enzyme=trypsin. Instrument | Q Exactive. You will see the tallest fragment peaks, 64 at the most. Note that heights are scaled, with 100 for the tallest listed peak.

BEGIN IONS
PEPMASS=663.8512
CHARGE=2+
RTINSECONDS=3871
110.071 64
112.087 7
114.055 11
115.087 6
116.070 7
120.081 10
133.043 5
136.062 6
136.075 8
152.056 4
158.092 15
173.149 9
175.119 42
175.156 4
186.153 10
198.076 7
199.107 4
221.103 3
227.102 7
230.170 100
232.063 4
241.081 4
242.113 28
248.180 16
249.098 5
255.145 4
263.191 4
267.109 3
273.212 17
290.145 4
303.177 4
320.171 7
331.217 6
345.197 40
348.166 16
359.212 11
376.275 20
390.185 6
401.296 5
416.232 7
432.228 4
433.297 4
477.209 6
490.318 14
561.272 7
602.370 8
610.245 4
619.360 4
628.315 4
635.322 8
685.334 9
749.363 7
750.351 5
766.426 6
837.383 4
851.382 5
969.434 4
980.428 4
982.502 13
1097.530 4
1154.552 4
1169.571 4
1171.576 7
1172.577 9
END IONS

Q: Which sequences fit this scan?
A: (+229.16)-N(+0.98)SEFEGGK(+229.16) (0.99)

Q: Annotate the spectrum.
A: 376.275 y1, 433.297 y2, 490.318 y3, 619.360 y4, 766.426 y5, 982.502 y7, 345.197 b1, 432.228 b2, 561.272 b3, 837.383 b5, 120.081 imm F, 230.170 intact tag

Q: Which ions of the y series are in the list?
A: y1, y2, y3, y4, y5 and y7.

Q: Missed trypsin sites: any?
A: Zero.